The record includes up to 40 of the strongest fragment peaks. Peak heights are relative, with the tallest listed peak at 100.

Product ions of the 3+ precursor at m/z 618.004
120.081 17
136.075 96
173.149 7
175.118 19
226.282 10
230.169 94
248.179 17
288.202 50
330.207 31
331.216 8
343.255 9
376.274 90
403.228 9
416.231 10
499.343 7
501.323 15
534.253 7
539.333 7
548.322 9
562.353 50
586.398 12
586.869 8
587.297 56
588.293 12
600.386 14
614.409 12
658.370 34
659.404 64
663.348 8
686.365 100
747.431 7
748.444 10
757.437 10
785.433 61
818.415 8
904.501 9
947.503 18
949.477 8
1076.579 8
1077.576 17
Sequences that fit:
  (+229.16)-ADGGGVVYSGTPWK(+229.16) [99%]
Modified residues: a TMT 6/10/11-plex tag on the N-terminus and a TMT 6/10/11-plex tag on K14 | Elemental formula: C79[13C]8H132N18[15N]2O24 | Matched intensity: 68% | Cleavages seen: 8 of 13 | Source protein: Terminal nucleotidyltransferase 4B (TENT4B, Q8NDF8) | Position in protein: 96-109 | Taxon: Homo sapiens | Observed mass: 1850.990 Da
Labelled peaks: 136.075 (imm. Y), 230.169 (tag ion), 330.207 (y3++), 376.274 (y1), 416.231 (b2), 562.353 (y2), 587.297 (b5), 658.370 (a6), 659.404 (y3), 686.365 (b6), 757.437 (a7), 785.433 (b7), 904.501 (y6)

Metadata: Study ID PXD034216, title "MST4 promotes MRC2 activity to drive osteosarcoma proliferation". The material is from Homo sapiens. Conditions of this sample: strain: SaOS-2; material: osteosarcoma cells; tmt mix: MST4 overexpression and empty vector control, three replicates each. Peptides were generated by digestion with trypsin. Fragmentation was carried out by HCD, with Orbitrap Fusion as the instrument.